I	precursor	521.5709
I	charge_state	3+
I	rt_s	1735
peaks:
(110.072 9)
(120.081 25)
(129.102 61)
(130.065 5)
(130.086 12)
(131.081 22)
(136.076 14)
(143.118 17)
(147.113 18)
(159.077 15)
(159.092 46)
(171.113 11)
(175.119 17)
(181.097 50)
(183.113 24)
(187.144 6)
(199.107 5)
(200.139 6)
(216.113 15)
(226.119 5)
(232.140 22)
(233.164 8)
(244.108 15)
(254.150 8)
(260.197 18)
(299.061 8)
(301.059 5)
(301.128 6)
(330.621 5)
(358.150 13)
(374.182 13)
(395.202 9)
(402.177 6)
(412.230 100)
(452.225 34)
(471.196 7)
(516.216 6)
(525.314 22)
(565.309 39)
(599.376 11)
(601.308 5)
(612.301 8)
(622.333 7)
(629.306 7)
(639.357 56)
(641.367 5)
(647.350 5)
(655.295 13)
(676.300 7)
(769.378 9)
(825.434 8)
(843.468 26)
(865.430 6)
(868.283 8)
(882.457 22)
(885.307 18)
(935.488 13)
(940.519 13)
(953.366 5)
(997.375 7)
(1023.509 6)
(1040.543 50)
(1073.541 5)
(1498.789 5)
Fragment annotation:
* 175.119 = y1
* 395.202 = y3
* 452.225 = y4
* 565.309 = y5
* 885.307 = b7
* 868.283 = b7-NH3
* 110.072 = immonium H
* 136.076 = immonium Y
Match: C[Carbamidomethyl]QHGC[Carbamidomethyl]QNIIGGYR [possible, 45%]; or C[Carbamidomethyl]QHGC[Carbamidomethyl]QNILGGYR [possible, 45%]
Precursor neutral mass: 1561.691 Da

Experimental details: The specimen is from Homo sapiens. Experimental condition: strain: LN308 glioblastoma cell line; material: conditioned medium (secretome); medium: serum-free DMEM; extract: ethanol-precipitated proteins, tryptic digest. The protease used was trypsin. Instrument used: Q Exactive.